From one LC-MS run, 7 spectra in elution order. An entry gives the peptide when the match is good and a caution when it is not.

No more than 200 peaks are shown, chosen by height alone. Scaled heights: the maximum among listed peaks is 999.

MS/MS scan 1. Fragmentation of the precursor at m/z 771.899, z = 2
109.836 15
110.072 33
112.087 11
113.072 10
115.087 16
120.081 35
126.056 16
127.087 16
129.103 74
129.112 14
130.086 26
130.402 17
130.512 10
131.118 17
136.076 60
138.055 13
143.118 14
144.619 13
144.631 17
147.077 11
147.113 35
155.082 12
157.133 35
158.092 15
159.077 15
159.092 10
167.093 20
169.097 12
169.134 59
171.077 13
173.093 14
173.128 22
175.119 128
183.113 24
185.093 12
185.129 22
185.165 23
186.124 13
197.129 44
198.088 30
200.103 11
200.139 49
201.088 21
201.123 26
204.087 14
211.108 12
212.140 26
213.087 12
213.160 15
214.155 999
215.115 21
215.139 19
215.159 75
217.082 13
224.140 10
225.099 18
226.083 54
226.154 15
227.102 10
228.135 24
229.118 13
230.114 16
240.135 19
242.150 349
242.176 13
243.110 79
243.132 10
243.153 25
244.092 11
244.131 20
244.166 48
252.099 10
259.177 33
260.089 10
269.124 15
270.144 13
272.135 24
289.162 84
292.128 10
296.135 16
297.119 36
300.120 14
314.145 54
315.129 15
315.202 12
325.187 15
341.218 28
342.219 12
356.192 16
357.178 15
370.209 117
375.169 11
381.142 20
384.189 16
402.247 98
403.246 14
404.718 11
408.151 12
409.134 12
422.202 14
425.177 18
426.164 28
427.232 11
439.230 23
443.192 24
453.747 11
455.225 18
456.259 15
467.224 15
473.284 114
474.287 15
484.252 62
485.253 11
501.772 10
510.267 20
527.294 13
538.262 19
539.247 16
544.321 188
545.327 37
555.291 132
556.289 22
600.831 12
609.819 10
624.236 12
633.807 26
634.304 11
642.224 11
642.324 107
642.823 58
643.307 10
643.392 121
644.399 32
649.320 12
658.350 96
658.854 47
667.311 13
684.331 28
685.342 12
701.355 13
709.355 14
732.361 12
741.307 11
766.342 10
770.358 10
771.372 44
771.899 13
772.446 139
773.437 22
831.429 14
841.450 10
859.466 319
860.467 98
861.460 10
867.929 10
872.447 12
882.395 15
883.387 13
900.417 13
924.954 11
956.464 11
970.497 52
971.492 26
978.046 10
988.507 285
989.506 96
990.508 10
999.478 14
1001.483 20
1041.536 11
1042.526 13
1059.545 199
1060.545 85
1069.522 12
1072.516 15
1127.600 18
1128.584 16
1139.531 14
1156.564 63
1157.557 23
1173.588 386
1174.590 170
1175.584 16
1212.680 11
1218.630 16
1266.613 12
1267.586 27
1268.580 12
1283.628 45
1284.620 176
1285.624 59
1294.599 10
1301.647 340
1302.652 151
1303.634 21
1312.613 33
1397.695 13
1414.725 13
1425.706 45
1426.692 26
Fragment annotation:
m/z 175.119: y1
m/z 289.162: y2
m/z 402.247: y3
m/z 473.284: y4
m/z 544.321: y5
m/z 643.392: y6
m/z 859.466: y8
m/z 988.507: y9
m/z 1059.545: y10
m/z 1173.588: y11
m/z 1301.647: y12
m/z 1414.725: y13
m/z 242.150: b2
m/z 370.209: b3
m/z 484.252: b4
m/z 555.291: b5
m/z 684.331: b6
m/z 999.478: b9
m/z 158.092: y1-NH3
m/z 272.135: y2-NH3
m/z 456.259: y4-NH3
m/z 527.294: y5-NH3
m/z 841.450: y8-H2O
m/z 970.497: y9-H2O
m/z 1041.536: y10-H2O
m/z 1042.526: y10-NH3
m/z 1156.564: y11-NH3
m/z 1283.628: y12-H2O
m/z 1284.620: y12-NH3
m/z 642.324: y12-H2O²⁺
m/z 1397.695: y13-NH3
m/z 224.140: b2-H2O
m/z 467.224: b4-NH3
m/z 538.262: b5-NH3
m/z 667.311: b6-NH3
m/z 882.395: b8-H2O
m/z 883.387: b8-NH3
m/z 214.155: a2
m/z 771.899: parent²⁺
m/z 157.133: internal-AL-CO
m/z 173.093: internal-AE-CO
m/z 185.129: internal-AL
m/z 200.139: internal-LN-CO
m/z 201.088: internal-AE
m/z 201.123: internal-EV-CO
m/z 211.108: internal-EV-H2O
m/z 215.115: internal-QN-CO
m/z 217.082: internal-ES
m/z 228.135: internal-LN
m/z 229.118: internal-EV
m/z 243.110: internal-QN
m/z 297.119: internal-NAE-H2O
m/z 314.145: internal-QNA
m/z 315.129: internal-NAE
m/z 356.192: internal-LQN
m/z 427.232: internal-LQNA
m/z 443.192: internal-QNAE
m/z 112.087: imm. R-NH3
m/z 129.112: imm. R
m/z 215.159: a2 M+1
m/z 474.287: y4 M+1
m/z 485.253: b4 M+1
m/z 545.327: y5 M+1
m/z 556.289: b5 M+1
m/z 642.823: y12-H2O²⁺ M+1
m/z 644.399: y6 M+1
m/z 860.467: y8 M+1
m/z 971.492: y9-H2O M+1
m/z 989.506: y9 M+1
m/z 990.508: y9 M+2
m/z 1060.545: y10 M+1
m/z 1174.590: y11 M+1
m/z 1175.584: y11 M+2
m/z 1285.624: y12-NH3 M+1
m/z 1302.652: y12 M+1
Interpretation: [Carbamidomethyl]-ALQNAESEVAALNR
Match confidence: likely, 70%
Also possible: something unlisted [long shot, 30%]

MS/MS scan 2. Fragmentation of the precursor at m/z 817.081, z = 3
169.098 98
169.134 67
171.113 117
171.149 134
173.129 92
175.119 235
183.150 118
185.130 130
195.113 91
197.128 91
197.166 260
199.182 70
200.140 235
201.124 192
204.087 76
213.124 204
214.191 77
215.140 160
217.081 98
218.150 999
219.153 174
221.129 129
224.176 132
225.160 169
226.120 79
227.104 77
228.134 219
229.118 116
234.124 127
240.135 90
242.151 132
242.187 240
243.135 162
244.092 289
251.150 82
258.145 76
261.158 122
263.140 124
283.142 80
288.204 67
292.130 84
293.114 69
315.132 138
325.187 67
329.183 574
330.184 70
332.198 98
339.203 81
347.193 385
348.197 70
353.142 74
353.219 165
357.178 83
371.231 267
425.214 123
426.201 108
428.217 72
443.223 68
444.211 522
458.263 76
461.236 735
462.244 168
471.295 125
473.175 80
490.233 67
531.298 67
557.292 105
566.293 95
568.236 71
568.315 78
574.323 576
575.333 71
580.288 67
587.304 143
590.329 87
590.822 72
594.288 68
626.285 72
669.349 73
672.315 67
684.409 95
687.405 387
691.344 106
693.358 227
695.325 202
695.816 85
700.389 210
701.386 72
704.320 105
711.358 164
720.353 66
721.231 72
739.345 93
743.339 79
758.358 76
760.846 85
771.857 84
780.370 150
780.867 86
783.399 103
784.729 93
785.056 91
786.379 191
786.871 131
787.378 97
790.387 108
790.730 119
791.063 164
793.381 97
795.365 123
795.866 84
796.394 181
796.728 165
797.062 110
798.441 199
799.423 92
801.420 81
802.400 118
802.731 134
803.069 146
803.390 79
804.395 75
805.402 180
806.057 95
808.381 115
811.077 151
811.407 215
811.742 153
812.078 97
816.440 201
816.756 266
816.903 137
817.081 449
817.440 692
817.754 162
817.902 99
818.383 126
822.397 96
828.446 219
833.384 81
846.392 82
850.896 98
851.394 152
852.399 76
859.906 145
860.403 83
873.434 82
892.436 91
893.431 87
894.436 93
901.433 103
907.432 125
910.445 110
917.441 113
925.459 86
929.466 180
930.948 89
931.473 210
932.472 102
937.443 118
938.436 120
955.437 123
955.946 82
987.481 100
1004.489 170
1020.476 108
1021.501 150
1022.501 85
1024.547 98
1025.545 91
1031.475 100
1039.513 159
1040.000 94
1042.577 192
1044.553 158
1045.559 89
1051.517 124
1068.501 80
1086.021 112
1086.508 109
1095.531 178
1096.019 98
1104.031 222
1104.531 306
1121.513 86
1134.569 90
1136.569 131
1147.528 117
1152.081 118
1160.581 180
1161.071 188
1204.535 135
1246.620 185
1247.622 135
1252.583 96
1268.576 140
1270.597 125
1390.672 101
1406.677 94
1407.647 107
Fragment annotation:
m/z 218.150: y2
m/z 347.193: y3
m/z 461.236: y4
m/z 574.323: y5
m/z 687.405: y6
m/z 955.437: y8
m/z 1068.501: y9
m/z 1407.647: y12
m/z 704.320: y12²⁺
m/z 1040.000: y18²⁺
m/z 242.187: b2
m/z 371.231: b3
m/z 458.263: b4
m/z 587.304: b5
m/z 700.389: b6
m/z 828.446: b7
m/z 1042.577: b9
m/z 590.329: b10²⁺
m/z 691.344: b12²⁺
m/z 805.402: b14²⁺
m/z 200.140: y2-H2O
m/z 201.124: y2-NH3
m/z 329.183: y3-H2O
m/z 443.223: y4-H2O
m/z 444.211: y4-NH3
m/z 557.292: y5-NH3
m/z 822.397: y7-H2O
m/z 1252.583: y11-H2O
m/z 695.325: y12-H2O²⁺
m/z 695.816: y12-NH3²⁺
m/z 987.481: y17-H2O²⁺
m/z 1031.475: y18-NH3²⁺
m/z 1096.019: y19-NH3²⁺
m/z 224.176: b2-H2O
m/z 225.160: b2-NH3
m/z 353.219: b3-H2O
m/z 796.394: b14-H2O²⁺
m/z 214.191: a2
m/z 811.077: parent-H2O³⁺
m/z 197.128: internal-TL-H2O
m/z 215.140: internal-TL
m/z 217.081: internal-ES
m/z 228.134: internal-LN
m/z 229.118: internal-DL
m/z 242.151: internal-LQ
m/z 243.135: internal-LE
m/z 244.092: internal-NE
m/z 251.150: internal-LH
m/z 315.132: internal-NEA
m/z 357.178: internal-LNE
m/z 428.217: internal-LNEA
m/z 219.153: y2 M+1
m/z 330.184: y3-H2O M+1
m/z 348.197: y3 M+1
m/z 701.386: b6 M+1
m/z 811.407: parent-H2O³⁺ M+1
m/z 811.742: parent-H2O³⁺ M+2
m/z 812.078: parent-H2O³⁺ M+3
Interpretation: KLESELQTLHSDLDELLNEAK + an aluminium ion in place of three protons (+23.958 Da) (site open)
Match confidence: very likely, 90%
Also possible: none

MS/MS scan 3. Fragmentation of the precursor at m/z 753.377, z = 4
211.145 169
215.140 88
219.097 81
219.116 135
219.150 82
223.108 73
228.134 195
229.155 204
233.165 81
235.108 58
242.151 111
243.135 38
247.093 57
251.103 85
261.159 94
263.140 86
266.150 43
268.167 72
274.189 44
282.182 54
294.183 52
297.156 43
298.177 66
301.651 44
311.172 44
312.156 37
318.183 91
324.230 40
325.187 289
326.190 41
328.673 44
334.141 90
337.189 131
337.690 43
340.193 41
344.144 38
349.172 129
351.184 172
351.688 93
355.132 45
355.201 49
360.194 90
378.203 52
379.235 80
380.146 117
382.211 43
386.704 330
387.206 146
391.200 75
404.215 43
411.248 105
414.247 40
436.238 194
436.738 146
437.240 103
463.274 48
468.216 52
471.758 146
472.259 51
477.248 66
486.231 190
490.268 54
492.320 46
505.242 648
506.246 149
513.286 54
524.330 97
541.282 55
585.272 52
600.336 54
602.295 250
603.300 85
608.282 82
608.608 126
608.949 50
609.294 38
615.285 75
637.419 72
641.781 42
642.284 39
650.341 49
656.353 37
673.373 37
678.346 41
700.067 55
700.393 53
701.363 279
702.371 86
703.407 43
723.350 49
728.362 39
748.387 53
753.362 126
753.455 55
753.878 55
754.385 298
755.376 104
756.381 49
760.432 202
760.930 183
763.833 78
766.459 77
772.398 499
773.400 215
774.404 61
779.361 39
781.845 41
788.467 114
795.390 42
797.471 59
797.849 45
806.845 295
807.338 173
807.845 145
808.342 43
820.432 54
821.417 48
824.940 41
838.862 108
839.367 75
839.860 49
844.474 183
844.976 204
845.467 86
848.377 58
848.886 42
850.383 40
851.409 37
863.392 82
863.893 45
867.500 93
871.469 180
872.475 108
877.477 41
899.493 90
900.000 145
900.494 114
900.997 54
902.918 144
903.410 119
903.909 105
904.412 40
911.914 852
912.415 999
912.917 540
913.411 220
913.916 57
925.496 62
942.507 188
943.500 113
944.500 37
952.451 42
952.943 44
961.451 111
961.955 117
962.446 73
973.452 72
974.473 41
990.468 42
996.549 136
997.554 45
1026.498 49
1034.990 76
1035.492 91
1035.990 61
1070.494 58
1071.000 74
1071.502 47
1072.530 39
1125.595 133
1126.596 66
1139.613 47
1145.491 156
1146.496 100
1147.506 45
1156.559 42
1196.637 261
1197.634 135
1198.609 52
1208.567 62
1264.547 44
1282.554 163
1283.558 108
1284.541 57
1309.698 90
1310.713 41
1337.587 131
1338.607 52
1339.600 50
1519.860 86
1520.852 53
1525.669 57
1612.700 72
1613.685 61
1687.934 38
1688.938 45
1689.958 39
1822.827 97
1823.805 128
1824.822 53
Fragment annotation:
m/z 349.172: y3
m/z 486.231: y4
m/z 615.285: y5
m/z 728.362: y6
m/z 973.452: y8
m/z 1145.491: y10
m/z 1282.554: y11
m/z 641.781: y11²⁺
m/z 1525.669: y13
m/z 1612.700: y14
m/z 806.845: y14²⁺
m/z 863.392: y15²⁺
m/z 1822.827: y16
m/z 911.914: y16²⁺
m/z 608.282: y16³⁺
m/z 961.451: y17²⁺
m/z 1034.990: y18²⁺
m/z 1070.494: y19²⁺
m/z 228.134: b2
m/z 391.200: b3
m/z 505.242: b4
m/z 602.295: b5
m/z 701.363: b6
m/z 772.398: b7
m/z 871.469: b8
m/z 942.507: b9
m/z 1198.609: b22²⁺
m/z 468.216: y4-H2O
m/z 235.108: y4-NH3²⁺
m/z 1264.547: y11-H2O
m/z 797.849: y14-H2O²⁺
m/z 902.918: y16-H2O²⁺
m/z 952.451: y17-H2O²⁺
m/z 585.272: b5-NH3
m/z 755.376: b7-NH3
m/z 925.496: b9-NH3
m/z 477.248: a4
m/z 673.373: a6
m/z 211.145: internal-PI
m/z 215.140: internal-LE-CO
m/z 242.151: internal-AVA
m/z 243.135: internal-LE
m/z 268.167: internal-PVA
m/z 298.177: internal-PIS
m/z 311.172: internal-NPV
m/z 318.183: internal-VAF
m/z 355.201: internal-PISG
m/z 382.211: internal-NPVA
m/z 541.282: internal-PISGW
m/z 506.246: b4 M+1
m/z 603.300: b5 M+1
m/z 642.284: y11²⁺ M+1
m/z 702.371: b6 M+1
m/z 756.381: b7-NH3 M+1
m/z 773.400: b7 M+1
m/z 774.404: b7 M+2
m/z 863.893: y15²⁺ M+1
m/z 872.475: b8 M+1
m/z 912.415: y16²⁺ M+1
m/z 912.917: y16²⁺ M+2
m/z 913.411: y16²⁺ M+3
m/z 961.955: y17²⁺ M+1
m/z 1035.492: y18²⁺ M+1
m/z 1035.990: y18²⁺ M+2
m/z 1071.000: y19²⁺ M+1
m/z 1071.502: y19²⁺ M+2
m/z 1146.496: y10 M+1
m/z 1147.506: y10 M+2
m/z 1283.558: y11 M+1
Interpretation: [Carbamidomethyl]-IGYNPVAVAFVPISGWHGDNMLEHSDK
Match confidence: likely, 70%
Also possible: something unlisted [long shot, 30%]

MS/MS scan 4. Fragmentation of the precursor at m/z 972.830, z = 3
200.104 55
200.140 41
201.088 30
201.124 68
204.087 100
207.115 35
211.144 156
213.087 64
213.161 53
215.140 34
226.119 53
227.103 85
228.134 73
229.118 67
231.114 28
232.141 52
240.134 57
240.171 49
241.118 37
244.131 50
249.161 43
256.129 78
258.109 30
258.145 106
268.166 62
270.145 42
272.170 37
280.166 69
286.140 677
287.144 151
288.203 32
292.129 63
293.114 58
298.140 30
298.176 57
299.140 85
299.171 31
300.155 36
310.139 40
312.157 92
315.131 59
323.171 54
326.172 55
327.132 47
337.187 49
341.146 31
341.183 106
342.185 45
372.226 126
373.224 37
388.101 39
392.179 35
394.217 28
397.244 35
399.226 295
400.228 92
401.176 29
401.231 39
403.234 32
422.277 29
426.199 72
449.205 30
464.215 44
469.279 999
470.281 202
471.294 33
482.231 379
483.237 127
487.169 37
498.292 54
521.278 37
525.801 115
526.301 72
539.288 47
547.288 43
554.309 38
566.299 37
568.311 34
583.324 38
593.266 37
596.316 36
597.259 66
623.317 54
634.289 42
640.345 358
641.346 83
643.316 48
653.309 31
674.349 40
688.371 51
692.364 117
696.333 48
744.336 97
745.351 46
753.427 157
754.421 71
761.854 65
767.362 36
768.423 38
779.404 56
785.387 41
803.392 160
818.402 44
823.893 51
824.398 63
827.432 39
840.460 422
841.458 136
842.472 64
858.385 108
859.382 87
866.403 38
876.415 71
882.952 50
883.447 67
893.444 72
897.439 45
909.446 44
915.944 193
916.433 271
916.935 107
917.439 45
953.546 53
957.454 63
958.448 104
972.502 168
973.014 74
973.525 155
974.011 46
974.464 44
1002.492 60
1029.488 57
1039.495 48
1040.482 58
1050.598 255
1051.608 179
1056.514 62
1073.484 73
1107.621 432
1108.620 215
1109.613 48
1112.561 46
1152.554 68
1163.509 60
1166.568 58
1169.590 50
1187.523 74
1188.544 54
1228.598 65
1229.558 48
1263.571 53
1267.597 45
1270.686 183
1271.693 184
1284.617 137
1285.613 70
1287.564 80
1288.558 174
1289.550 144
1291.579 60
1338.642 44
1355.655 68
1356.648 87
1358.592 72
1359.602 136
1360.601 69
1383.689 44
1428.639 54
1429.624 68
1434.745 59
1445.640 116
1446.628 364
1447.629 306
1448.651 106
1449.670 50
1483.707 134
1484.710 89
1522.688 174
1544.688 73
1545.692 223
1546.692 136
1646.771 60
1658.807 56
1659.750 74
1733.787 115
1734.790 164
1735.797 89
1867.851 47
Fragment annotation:
m/z 372.226: y3
m/z 469.279: y4
m/z 583.324: y5
m/z 640.345: y6
m/z 753.427: y7
m/z 840.460: y8
m/z 953.546: y9
m/z 1050.598: y10
m/z 525.801: y10²⁺
m/z 1107.621: y11
m/z 554.309: y11²⁺
m/z 1270.686: y12
m/z 256.129: b3
m/z 482.231: b5
m/z 692.364: b7
m/z 779.404: b8
m/z 893.444: b9
m/z 1056.514: b10
m/z 1169.590: b11
m/z 1284.617: b12
m/z 1355.655: b13
m/z 1483.707: b14
m/z 1646.771: b15
m/z 258.145: y2-NH3
m/z 566.299: y5-NH3
m/z 623.317: y6-NH3
m/z 464.215: b5-H2O
m/z 674.349: b7-H2O
m/z 876.415: b9-NH3
m/z 1152.554: b11-NH3
m/z 1267.597: b12-NH3
m/z 228.134: a3
m/z 268.166: internal-GPI
m/z 280.166: internal-PLS-H2O
m/z 298.176: internal-PLS
m/z 300.155: internal-LDA
m/z 315.131: internal-DAQ
m/z 323.171: internal-PPQ
m/z 688.371: internal-PLSNYL
m/z 470.281: y4 M+1
m/z 483.237: b5 M+1
m/z 526.301: y10²⁺ M+1
m/z 641.346: y6 M+1
m/z 841.458: y8 M+1
m/z 1051.608: y10 M+1
m/z 1108.620: y11 M+1
m/z 1271.693: y12 M+1
m/z 1285.613: b12 M+1
m/z 1356.648: b13 M+1
m/z 1484.710: b14 M+1
Interpretation: GPTPEPLSNYLDAQYYGPISIGNPPQK
Match confidence: near certain, 99%
Also possible: none
Matched intensity: 39%

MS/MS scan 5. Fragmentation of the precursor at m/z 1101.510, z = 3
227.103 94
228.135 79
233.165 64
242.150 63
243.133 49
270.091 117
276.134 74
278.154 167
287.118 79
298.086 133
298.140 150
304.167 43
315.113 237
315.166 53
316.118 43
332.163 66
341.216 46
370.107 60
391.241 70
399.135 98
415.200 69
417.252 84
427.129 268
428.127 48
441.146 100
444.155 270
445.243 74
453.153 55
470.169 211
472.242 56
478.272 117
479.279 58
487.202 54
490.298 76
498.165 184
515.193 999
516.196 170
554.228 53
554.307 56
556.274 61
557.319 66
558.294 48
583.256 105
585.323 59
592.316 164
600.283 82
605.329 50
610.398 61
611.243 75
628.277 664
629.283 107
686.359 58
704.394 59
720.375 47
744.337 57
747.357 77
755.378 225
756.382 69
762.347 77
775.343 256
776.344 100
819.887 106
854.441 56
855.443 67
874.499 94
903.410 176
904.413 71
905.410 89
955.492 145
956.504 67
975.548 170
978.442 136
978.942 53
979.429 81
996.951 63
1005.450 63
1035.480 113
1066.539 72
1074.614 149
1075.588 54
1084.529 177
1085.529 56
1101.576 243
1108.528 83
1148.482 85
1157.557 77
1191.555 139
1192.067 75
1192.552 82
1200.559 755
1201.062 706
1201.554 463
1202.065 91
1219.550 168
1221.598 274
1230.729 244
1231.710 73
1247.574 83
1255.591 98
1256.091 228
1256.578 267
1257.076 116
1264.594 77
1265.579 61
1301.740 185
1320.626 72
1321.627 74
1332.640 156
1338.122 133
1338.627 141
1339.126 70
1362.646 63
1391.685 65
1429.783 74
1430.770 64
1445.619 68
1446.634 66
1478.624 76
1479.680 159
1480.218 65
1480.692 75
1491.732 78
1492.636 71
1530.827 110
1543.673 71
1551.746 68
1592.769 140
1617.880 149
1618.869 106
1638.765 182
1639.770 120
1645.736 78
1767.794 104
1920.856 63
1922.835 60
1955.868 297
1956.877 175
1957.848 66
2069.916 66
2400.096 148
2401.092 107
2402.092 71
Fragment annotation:
m/z 278.154: y2
m/z 391.241: y3
m/z 478.272: y4
m/z 592.316: y5
m/z 755.378: y6
m/z 854.441: y7
m/z 955.492: y8
m/z 1084.529: y9
m/z 1221.598: y10
m/z 1391.685: y12
m/z 1551.746: y13
m/z 1638.765: y14
m/z 819.887: y14²⁺
m/z 1767.794: y15
m/z 1955.868: y17
m/z 978.442: y17²⁺
m/z 1108.528: y19²⁺
m/z 2400.096: y21
m/z 1200.559: y21²⁺
m/z 1264.594: y22²⁺
m/z 1338.122: y23²⁺
m/z 315.113: b2
m/z 444.155: b3
m/z 515.193: b4
m/z 628.277: b5
m/z 775.343: b6
m/z 903.410: b7
m/z 1066.539: y9-H2O
m/z 1191.555: y21-H2O²⁺
m/z 1255.591: y22-H2O²⁺
m/z 1256.091: y22-NH3²⁺
m/z 1265.579: b22-H2O²⁺
m/z 287.118: a2
m/z 487.202: a4
m/z 600.283: a5
m/z 747.357: a6
m/z 227.103: internal-PE
m/z 276.134: internal-FQ
m/z 298.140: internal-PEA
m/z 315.166: internal-NSI
m/z 332.163: internal-PSF
m/z 445.243: internal-PSFL
m/z 558.294: internal-PEALF
m/z 316.118: b2 M+1
m/z 479.279: y4 M+1
m/z 516.196: b4 M+1
m/z 629.283: b5 M+1
m/z 756.382: y6 M+1
m/z 776.344: b6 M+1
m/z 904.413: b7 M+1
m/z 978.942: y17²⁺ M+1
m/z 1085.529: y9 M+1
m/z 1192.067: y21-H2O²⁺ M+1
m/z 1201.062: y21²⁺ M+1
m/z 1201.554: y21²⁺ M+2
m/z 1202.065: y21²⁺ M+3
m/z 1338.627: y23²⁺ M+1
m/z 1339.126: y23²⁺ M+2
m/z 1639.770: y14 M+1
m/z 1956.877: y17 M+1
m/z 2401.092: y21 M+1
m/z 2402.092: y21 M+2
Interpretation: [Carbamidomethyl]-C[Carbamidomethyl]PEALFQPSFLGMESC[Carbamidomethyl]GIHETVYNSIMK
Match confidence: likely, 75%
Also possible: something unlisted [long shot, 25%]

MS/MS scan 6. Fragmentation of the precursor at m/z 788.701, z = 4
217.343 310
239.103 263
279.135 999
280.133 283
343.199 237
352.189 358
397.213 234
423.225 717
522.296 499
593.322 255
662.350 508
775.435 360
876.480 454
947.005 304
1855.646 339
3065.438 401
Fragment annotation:
m/z 662.350: y6
m/z 775.435: y7
m/z 876.480: y8
m/z 343.199: b4
m/z 522.296: y10-NH3²⁺
Interpretation: GAITNILEENVVQPLLVSISAITLASETVR at M+1
Match confidence: toss-up, 50%
Also possible: something unlisted [toss-up, 50%]

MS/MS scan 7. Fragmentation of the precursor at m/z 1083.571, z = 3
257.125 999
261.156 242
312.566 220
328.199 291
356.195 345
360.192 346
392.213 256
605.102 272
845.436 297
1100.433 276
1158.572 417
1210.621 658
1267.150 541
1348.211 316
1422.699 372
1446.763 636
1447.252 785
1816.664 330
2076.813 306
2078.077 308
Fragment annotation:
m/z 261.156: y2
m/z 1210.621: y23²⁺
m/z 1267.150: y24²⁺
m/z 1446.763: y27²⁺
m/z 356.195: b5
m/z 328.199: a5
m/z 257.125: internal-GAGA
m/z 360.192: internal-PVY
m/z 1447.252: y27²⁺ M+1
Interpretation: VGAGAPVYLAAVMEYLAAEVLELAGN[Deamidated]AARDNK at M+1
Match confidence: toss-up, 45%
Also possible: VGAGAPVYLAAVMEYLAAEVLELAGNAARDN[Deamidated]K at M+1 [long shot, 10%]; something unlisted [toss-up, 45%]

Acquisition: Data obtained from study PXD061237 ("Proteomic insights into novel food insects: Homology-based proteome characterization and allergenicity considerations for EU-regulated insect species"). Six edible insect species were profiled by nanoflow LC-MS/MS to build homology-based protein databases and detect allergens. The design compares species rather than treatments. Sample details: material: dried whole insect powder. Peptides were generated by digestion with trypsin. The mass spectrometer used for acquisition was Q Exactive HF.